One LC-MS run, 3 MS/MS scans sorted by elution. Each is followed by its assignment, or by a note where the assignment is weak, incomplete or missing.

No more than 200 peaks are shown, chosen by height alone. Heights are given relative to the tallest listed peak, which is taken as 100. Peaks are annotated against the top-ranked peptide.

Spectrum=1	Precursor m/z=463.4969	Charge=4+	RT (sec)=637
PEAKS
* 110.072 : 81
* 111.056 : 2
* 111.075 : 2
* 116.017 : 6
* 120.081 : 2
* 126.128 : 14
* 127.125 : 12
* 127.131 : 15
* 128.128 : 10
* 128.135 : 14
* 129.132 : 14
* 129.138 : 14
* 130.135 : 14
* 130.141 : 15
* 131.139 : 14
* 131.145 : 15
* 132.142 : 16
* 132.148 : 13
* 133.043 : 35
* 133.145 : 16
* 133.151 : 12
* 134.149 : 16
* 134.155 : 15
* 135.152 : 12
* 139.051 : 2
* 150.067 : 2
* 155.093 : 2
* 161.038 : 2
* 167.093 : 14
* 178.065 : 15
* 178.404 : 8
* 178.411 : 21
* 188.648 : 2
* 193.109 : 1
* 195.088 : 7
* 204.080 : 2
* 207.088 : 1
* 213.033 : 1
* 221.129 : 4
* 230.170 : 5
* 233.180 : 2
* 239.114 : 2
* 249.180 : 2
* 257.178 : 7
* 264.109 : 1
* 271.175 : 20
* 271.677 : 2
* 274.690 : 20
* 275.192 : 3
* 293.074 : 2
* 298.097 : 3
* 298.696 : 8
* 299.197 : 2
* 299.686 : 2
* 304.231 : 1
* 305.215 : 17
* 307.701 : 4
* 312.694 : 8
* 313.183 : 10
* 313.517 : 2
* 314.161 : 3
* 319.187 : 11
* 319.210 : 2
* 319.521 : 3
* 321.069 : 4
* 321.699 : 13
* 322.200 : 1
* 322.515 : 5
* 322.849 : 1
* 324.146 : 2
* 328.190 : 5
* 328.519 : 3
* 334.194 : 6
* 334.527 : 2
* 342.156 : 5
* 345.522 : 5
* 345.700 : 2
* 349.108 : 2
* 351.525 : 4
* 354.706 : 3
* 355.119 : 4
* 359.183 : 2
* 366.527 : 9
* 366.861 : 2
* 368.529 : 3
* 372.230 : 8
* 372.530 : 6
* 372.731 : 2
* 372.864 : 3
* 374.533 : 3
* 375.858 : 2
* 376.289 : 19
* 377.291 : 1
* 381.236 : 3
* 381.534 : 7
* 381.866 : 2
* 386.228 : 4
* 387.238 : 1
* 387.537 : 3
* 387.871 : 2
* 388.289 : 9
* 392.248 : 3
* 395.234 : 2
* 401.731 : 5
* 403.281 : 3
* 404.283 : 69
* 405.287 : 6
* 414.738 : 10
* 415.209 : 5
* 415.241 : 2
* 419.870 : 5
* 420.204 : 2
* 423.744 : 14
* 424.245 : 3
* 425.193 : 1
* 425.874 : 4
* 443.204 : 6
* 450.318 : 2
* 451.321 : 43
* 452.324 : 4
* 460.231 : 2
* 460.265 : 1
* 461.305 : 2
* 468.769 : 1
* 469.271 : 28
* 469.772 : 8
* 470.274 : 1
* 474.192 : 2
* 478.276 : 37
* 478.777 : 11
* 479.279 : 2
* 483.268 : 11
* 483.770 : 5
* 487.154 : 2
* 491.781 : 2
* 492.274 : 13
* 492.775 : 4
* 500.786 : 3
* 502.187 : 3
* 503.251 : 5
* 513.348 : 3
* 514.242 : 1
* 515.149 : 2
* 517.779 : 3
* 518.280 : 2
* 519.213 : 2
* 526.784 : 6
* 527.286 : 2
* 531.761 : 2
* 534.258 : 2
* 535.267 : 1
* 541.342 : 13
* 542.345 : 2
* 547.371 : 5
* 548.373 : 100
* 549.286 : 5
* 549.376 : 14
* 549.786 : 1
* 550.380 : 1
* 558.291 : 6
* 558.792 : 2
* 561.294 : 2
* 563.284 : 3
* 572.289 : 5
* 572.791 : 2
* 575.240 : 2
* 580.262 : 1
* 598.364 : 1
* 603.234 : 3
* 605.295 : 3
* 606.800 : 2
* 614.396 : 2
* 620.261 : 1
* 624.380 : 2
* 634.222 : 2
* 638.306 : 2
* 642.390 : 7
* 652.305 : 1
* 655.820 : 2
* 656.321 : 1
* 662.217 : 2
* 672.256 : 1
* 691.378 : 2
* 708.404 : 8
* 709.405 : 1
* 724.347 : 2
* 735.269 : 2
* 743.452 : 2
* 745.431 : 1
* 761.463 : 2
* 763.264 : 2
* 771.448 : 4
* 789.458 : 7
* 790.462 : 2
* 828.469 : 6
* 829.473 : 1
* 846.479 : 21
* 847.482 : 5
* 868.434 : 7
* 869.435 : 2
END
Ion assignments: 451.321: y1, 548.373: y2, 274.690: y2++, 708.404: y3, 354.706: y3++, 868.434: y4, 503.251: y5++, 531.761: y6++, 605.295: y7++, 655.820: y8++, 724.347: y9++, 404.283: b1, 541.342: b2, 271.175: b2++, 642.390: b3, 321.699: b3++, 789.458: b4, 395.234: b4++, 846.479: b5, 423.744: b5++, 492.274: b6++, 328.519: b6+++, 572.289: b7++, 652.305: b8++, 691.378: y3-NH3, 624.380: b3-H2O, 312.694: b3-H2O++, 771.448: b4-H2O, 386.228: b4-H2O++, 828.469: b5-H2O, 414.738: b5-H2O++, 483.268: b6-H2O++, 563.284: b7-H2O++, 376.289: a1, 513.348: a2, 614.396: a3, 761.463: a4, 167.093: int(GH-CO), 195.088: int(GH), 239.114: int(HT), 293.074: int(C[Carbamidomethyl]C[Carbamidomethyl]-CO), 298.097: int(HC[Carbamidomethyl]), 321.069: int(C[Carbamidomethyl]C[Carbamidomethyl]), 342.156: int(FGH), 355.119: int(GHC[Carbamidomethyl]), 443.204: int(HTFG), 502.187: int(FGHC[Carbamidomethyl]), 515.149: int(GHC[Carbamidomethyl]C[Carbamidomethyl]), 110.072: H immonium, 120.081: F immonium, 133.043: C(cam) immonium, 305.215: whole tag, 126.128: reporter, 127.125: reporter, 127.131: reporter, 128.128: reporter, 128.135: reporter, 129.132: reporter, 129.138: reporter, 130.135: reporter, 130.141: reporter, 131.139: reporter, 131.145: reporter, 132.142: reporter, 132.148: reporter, 133.145: reporter, 133.151: reporter, 134.149: reporter, 134.155: reporter, 135.152: reporter, 111.075: H immonium isotope, 271.677: b2++ isotope, 275.192: y2++ isotope, 322.200: b3++ isotope, 377.291: a1 isotope, 405.287: b1 isotope, 415.241: b5-H2O++ isotope, 424.245: b5++ isotope, 452.324: y1 isotope, 483.770: b6-H2O++ isotope, 492.775: b6++ isotope, 542.345: b2 isotope, 549.376: y2 isotope, 550.380: y2 2nd isotope, 572.791: b7++ isotope, 656.321: y8++ isotope, 709.405: y3 isotope, 790.462: b4 isotope, 829.473: b5-H2O isotope, 847.482: b5 isotope, 869.435: y4 isotope
Peptide: [TMTpro]-VHTFGHC[Carbamidomethyl]C[Carbamidomethyl]PK[TMTpro]
How sure: near certain
Not ruled out: n/a
Modifications: a TMTpro tag on the N-terminus, carbamidomethylation on C7, carbamidomethylation on C8 and a TMTpro tag on K10
Monoisotopic mass: 1849.9577 Da
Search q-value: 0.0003
Order not fixed by the main ion series: none

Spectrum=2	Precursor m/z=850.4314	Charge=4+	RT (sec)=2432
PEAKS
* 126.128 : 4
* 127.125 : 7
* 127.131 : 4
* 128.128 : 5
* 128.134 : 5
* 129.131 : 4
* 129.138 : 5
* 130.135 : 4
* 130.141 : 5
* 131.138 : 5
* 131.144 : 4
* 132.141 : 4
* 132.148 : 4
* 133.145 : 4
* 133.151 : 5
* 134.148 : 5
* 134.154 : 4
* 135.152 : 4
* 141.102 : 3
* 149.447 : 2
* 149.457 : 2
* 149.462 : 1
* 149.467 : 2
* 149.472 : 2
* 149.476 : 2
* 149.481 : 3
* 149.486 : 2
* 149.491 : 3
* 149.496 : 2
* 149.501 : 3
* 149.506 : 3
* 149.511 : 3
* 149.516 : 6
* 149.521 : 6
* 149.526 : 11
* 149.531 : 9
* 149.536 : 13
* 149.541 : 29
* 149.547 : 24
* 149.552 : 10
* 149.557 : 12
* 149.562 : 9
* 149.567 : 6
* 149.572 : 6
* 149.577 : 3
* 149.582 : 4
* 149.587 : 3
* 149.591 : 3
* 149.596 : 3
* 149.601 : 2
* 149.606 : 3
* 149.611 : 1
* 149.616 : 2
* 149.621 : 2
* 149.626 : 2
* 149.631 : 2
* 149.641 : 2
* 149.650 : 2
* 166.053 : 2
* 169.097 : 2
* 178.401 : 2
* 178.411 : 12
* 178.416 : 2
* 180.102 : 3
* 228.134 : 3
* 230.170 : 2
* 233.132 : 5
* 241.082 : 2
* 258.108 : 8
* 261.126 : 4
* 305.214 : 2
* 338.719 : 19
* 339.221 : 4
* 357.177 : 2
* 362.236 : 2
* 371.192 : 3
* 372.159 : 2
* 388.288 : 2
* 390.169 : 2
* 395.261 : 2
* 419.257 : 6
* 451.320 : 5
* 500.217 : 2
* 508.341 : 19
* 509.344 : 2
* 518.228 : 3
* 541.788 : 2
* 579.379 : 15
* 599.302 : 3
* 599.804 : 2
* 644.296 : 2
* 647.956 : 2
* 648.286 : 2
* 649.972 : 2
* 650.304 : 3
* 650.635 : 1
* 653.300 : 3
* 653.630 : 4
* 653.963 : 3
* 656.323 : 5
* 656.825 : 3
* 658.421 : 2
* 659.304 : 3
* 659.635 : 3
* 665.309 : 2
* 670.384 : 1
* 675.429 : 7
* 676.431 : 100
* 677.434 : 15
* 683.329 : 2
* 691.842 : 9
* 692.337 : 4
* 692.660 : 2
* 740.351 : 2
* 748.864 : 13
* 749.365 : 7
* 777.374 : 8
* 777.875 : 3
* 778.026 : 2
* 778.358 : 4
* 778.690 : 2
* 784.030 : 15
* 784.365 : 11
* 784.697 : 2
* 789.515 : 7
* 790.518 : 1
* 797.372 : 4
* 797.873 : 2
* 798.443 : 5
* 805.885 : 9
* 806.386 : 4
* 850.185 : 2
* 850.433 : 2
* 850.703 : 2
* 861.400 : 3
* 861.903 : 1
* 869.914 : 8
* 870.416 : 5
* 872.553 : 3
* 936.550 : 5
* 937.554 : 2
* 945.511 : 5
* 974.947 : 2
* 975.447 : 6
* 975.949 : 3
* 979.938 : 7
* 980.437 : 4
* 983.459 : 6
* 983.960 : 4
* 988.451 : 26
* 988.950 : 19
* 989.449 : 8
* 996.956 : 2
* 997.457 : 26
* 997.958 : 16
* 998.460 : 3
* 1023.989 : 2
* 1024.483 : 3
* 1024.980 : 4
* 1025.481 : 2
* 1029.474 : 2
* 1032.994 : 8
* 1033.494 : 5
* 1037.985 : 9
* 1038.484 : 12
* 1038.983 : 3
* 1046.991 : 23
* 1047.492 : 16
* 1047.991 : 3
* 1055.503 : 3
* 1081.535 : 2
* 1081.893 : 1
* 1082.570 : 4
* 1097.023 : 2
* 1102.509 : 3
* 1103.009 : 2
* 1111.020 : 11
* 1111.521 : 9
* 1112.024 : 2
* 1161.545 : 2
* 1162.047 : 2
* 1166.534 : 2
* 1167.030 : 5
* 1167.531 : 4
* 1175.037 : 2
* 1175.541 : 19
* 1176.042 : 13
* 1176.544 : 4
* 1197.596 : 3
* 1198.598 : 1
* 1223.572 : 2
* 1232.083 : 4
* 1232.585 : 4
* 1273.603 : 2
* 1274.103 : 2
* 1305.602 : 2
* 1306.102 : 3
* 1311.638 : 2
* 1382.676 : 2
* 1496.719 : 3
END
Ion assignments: 451.320: y1, 508.341: y2, 579.379: y3, 676.431: y4, 338.719: y4++, 789.515: y5, 395.261: y5++, 936.550: y6, 362.236: b1, 419.257: b2, 670.384: b5, 798.443: b6, 945.511: b7, 1082.570: b8, 541.788: b8++, 1197.596: b9, 599.302: b9++, 1311.638: b10, 656.323: b10++, 1382.676: b11, 691.842: b11++, 1496.719: b12, 748.864: b12++, 777.374: b13++, 805.885: b14++, 869.914: b15++, 997.457: b18++, 1046.991: b19++, 1111.020: b20++, 1175.541: b21++, 1232.083: b22++, 1305.602: b23++, 658.421: y4-H2O, 872.553: y6-CH4SO, 683.329: b11-NH3++, 740.351: b12-NH3++, 797.372: b14-NH3++, 861.400: b15-NH3++, 988.451: b18-H2O++, 1037.985: b19-H2O++, 1102.509: b20-NH3++, 1166.534: b21-H2O++, 1167.030: b21-NH3++, 1223.572: b22-NH3++, 850.433: precursor++++, 141.102: int(PA-CO), 169.097: int(PA), 228.134: int(VQ), 233.132: int(IM[Oxidation]-CO), 258.108: int(QE), 261.126: int(IM[Oxidation]), 357.177: int(VQE), 371.192: int(QEI), 372.159: int(EIM[Oxidation]-H2O), 390.169: int(EIM[Oxidation]), 518.228: int(QEIM[Oxidation]), 305.214: whole tag, 126.128: reporter, 127.125: reporter, 127.131: reporter, 128.128: reporter, 128.134: reporter, 129.131: reporter, 129.138: reporter, 130.135: reporter, 130.141: reporter, 131.138: reporter, 131.144: reporter, 132.141: reporter, 132.148: reporter, 133.145: reporter, 133.151: reporter, 134.148: reporter, 134.154: reporter, 135.152: reporter, 339.221: y4++ isotope, 509.344: y2 isotope, 599.804: b9++ isotope, 656.825: b10++ isotope, 677.434: y4 isotope, 692.337: b11++ isotope, 749.365: b12++ isotope, 777.875: b13++ isotope, 790.518: y5 isotope, 797.873: b14-NH3++ isotope, 806.386: b14++ isotope, 861.903: b15-NH3++ isotope, 870.416: b15++ isotope, 937.554: y6 isotope, 988.950: b18-H2O++ isotope, 989.449: b18-H2O++ 2nd isotope, 997.958: b18++ isotope, 998.460: b18++ 2nd isotope, 1038.484: b19-H2O++ isotope, 1038.983: b19-H2O++ 2nd isotope, 1047.492: b19++ isotope, 1047.991: b19++ 2nd isotope, 1103.009: b20-NH3++ isotope, 1111.521: b20++ isotope, 1112.024: b20++ 2nd isotope, 1167.531: b21-NH3++ isotope, 1176.042: b21++ isotope, 1176.544: b21++ 2nd isotope, 1198.598: b9 isotope, 1232.585: b22++ isotope, 1306.102: b23++ isotope
Peptide: [TMTpro]-GGPPGQFHDNANGGQN[Ammonia-loss]GTVQEIM[Oxidation]IPAGK[TMTpro]
How sure: toss-up
Not ruled out: [TMTpro]-GGPPGQFHDNANGGQ[Ammonia-loss]NGTVQEIM[Oxidation]IPAGK[TMTpro], long shot
These differ only in where the modification sits.

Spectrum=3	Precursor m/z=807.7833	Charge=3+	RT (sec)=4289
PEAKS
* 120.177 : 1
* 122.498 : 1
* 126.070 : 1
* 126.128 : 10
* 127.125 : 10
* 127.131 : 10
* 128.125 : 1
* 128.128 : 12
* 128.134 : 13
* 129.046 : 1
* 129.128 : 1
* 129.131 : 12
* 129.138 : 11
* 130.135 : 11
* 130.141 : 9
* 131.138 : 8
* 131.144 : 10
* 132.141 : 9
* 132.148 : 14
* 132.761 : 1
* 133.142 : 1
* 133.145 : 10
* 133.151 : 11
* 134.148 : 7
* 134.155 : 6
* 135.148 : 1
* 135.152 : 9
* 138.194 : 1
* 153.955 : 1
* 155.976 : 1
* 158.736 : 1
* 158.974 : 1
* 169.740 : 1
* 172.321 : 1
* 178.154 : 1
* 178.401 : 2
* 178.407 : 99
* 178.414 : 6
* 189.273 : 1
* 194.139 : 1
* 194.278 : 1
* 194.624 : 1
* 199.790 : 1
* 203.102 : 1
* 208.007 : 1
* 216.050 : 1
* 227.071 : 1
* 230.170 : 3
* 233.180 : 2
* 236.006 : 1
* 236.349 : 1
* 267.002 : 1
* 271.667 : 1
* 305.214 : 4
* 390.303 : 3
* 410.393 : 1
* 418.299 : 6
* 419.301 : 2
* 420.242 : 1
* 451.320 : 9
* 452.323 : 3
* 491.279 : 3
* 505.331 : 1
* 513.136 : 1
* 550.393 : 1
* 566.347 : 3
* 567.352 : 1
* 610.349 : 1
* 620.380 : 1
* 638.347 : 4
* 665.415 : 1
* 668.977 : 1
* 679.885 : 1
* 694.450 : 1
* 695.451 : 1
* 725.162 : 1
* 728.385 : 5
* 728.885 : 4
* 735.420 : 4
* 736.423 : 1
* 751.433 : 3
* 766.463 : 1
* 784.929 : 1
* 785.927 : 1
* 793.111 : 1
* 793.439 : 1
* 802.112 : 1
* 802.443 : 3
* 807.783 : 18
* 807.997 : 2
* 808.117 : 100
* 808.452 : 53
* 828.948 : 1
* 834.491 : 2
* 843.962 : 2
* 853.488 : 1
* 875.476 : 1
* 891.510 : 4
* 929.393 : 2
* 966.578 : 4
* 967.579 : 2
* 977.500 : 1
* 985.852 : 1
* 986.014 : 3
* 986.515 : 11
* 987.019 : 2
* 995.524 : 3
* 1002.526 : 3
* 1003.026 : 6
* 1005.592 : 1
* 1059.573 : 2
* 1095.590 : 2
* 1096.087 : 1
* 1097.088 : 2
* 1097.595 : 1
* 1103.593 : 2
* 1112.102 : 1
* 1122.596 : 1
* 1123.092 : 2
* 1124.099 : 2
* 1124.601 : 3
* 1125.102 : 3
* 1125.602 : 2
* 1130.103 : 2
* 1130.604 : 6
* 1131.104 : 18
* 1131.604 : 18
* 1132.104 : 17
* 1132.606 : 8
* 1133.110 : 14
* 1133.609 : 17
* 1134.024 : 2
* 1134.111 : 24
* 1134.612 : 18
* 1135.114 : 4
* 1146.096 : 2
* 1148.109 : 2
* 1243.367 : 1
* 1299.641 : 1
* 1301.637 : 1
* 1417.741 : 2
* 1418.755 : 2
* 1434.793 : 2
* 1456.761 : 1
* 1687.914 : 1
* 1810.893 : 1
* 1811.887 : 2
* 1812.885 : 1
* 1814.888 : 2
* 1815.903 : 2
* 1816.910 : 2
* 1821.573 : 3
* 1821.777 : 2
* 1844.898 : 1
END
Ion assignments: 451.320: y1, 566.347: y2, 665.415: y3, 766.463: y4, 853.488: y5, 966.578: y6, 1103.593: y7, 1417.741: y10, 843.962: y13++, 1002.526: y16++, 418.299: b1, 505.331: b2, 735.420: b4, 834.491: b5, 891.510: b6, 390.303: a1, 802.112: precursor-NH3+++, 807.783: precursor+++, 305.214: whole tag, 126.128: reporter, 127.125: reporter, 127.131: reporter, 128.125: reporter, 128.128: reporter, 128.134: reporter, 129.128: reporter, 129.131: reporter, 129.138: reporter, 130.135: reporter, 130.141: reporter, 131.138: reporter, 131.144: reporter, 132.141: reporter, 132.148: reporter, 133.142: reporter, 133.145: reporter, 133.151: reporter, 134.148: reporter, 134.155: reporter, 135.148: reporter, 135.152: reporter, 419.301: b1 isotope, 452.323: y1 isotope, 567.352: y2 isotope, 736.423: b4 isotope, 802.443: precursor-NH3+++ isotope, 967.579: y6 isotope, 1003.026: y16++ isotope, 1418.755: y10 isotope
Peptide: [TMTpro]-ISTEVGITNVDLSTVDK[TMTpro] and a sodium ion in place of a proton (+21.982 Da), position not fixed by the fragments
How sure: very likely
Not ruled out: n/a

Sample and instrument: Species sampled: Homo sapiens. Recorded for this sample: strain: HCT116; material: cell lysate; extract: soluble fraction after 48-58 °C heat gradient; multiplexed treatments: water control, O-acetyl-ADP-ribose, ADP-ribose, nicotinamide, NAD, AMP (1 mM each). Protease for the digest: trypsin. Fragmentation by HCD; spectra measured on Orbitrap Fusion Lumos.